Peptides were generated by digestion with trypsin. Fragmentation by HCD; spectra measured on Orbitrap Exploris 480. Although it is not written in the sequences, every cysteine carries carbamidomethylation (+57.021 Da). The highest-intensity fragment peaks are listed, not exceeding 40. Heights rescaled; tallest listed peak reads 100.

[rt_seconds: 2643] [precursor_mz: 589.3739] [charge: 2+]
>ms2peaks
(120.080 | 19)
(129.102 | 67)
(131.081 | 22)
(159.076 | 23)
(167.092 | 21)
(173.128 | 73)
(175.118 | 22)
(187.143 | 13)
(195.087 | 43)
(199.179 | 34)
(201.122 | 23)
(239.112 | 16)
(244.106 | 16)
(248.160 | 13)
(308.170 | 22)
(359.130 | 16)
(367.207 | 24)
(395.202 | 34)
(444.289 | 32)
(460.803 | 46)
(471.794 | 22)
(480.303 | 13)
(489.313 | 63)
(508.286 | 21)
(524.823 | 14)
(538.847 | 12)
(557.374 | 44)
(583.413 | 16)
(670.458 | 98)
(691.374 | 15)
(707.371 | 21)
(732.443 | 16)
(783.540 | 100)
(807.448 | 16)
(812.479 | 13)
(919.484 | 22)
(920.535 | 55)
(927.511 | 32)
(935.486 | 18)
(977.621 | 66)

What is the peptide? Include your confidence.
#1 TVGHLLLGIVR (99%)

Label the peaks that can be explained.
167.092: internal GH-CO; 173.128: a2; 175.118: y1; 195.087: internal GH; 201.122: b2; 308.170: internal GHL; 367.207: a4; 395.202: b4; 444.289: y4; 460.803: y8 2+; 489.313: y9 2+; 508.286: b5; 538.847: y10 2+; 557.374: y5; 670.458: y6; 783.540: y7; 977.621: y9

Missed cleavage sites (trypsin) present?
No.